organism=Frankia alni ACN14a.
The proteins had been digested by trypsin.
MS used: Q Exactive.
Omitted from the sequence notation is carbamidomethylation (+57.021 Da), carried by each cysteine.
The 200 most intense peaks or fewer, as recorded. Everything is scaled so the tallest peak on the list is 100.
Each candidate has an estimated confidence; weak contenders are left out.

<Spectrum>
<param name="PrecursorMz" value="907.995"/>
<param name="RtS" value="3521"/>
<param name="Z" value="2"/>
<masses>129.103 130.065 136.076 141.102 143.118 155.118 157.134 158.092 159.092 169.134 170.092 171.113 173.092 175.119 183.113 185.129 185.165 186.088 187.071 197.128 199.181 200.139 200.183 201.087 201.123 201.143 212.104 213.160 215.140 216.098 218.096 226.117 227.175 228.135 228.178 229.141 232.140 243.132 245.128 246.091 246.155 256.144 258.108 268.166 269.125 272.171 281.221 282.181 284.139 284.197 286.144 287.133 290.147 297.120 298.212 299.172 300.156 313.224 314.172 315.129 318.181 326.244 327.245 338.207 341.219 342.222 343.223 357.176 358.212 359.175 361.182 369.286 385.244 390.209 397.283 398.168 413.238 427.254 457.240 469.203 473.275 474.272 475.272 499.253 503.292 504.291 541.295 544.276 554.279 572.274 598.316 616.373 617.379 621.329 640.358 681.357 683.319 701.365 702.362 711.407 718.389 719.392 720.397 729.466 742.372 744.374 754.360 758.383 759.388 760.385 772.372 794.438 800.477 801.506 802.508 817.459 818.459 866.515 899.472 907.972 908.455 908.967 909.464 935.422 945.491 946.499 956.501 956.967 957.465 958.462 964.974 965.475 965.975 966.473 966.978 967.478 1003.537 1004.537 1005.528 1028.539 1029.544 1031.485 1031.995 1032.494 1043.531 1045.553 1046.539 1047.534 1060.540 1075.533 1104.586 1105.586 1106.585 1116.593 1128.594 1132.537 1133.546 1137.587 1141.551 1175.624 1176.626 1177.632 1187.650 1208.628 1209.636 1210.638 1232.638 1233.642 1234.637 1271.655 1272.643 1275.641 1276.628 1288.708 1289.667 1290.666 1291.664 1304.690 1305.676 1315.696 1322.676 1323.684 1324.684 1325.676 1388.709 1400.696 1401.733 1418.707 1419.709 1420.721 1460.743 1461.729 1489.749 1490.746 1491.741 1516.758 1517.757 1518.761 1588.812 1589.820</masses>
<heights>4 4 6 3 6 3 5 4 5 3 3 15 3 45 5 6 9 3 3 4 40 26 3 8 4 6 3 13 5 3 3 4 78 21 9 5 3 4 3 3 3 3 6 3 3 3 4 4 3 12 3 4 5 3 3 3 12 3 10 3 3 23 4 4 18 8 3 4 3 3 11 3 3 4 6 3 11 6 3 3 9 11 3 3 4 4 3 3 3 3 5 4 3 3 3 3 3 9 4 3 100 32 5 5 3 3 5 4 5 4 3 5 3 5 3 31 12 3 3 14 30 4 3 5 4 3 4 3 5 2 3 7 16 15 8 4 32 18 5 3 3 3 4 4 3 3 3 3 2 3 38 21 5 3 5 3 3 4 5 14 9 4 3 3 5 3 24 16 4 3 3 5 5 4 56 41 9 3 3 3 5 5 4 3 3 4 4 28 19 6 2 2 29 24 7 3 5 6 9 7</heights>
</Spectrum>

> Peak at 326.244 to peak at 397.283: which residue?
The two peaks differ by 71.039; this matches alanine (A), residue mass 71.037.

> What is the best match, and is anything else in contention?
1) ILVAEGGATWVPFLADR, probability 0.99

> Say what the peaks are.
y1 = 175.119; y2 = 290.147; y3 = 361.182; y4 = 474.272; y5 = 621.329; y6 = 718.389; y7 = 817.459; y8 = 1003.537; y9 = 1104.586; y10 = 1175.624; y11 = 1232.638; y12 = 1289.667; y13 = 1418.707; y14 = 1489.749; y15 = 1588.812; b2 = 227.175; b3 = 326.244; b4 = 397.283; b8 = 711.407; y1-NH3 = 158.092; y4-NH3 = 457.240; y6-NH3 = 701.365; y9-NH3^2+ = 544.276; y12-H2O = 1271.655; y13-H2O = 1400.696; b9-H2O = 794.438; a2 = 199.181; a4 = 369.286; parent-NH3^2+ = 899.472; internal VA-CO = 143.118; internal LA-CO = 157.134; internal VP-CO = 169.134; internal VA = 171.113; internal AT = 173.092; internal LA = 185.129; internal LV-CO = 185.165; internal GGA = 186.088; internal EG = 187.071; internal VP = 197.128; internal AE = 201.087; internal LV = 213.160; internal PF = 245.128; internal AEG = 258.108; internal LVA = 284.197; internal GGAT = 287.133; internal VAE = 300.156; internal AEGG = 315.129; internal VAEG = 357.176; internal PFL = 358.212; internal LVAE = 413.238; Imm-W = 159.092; a2 isotope = 200.183; b2 isotope = 228.178; b3 isotope = 327.245; y4 isotope = 475.272; y6-NH3 isotope = 702.362; y6 isotope = 719.392; y6 2nd isotope = 720.397; y7 isotope = 818.459; y8 isotope = 1004.537; y9 isotope = 1105.586; y9 2nd isotope = 1106.585; y10 isotope = 1176.626; y10 2nd isotope = 1177.632; y11 isotope = 1233.642; y11 2nd isotope = 1234.637; y12 isotope = 1290.666; y12 2nd isotope = 1291.664; y13 isotope = 1419.709; y13 2nd isotope = 1420.721; y14 isotope = 1490.746; y14 2nd isotope = 1491.741; y15 isotope = 1589.820
Looks chimeric with: NMITGAAQMDGAILVVSATDGPMPQTK, charge 3, m/z 906.45; its peaks: b2 = 246.091; b3 = 359.175; y4 = 473.275; y7 = 758.383; y11 = 1132.537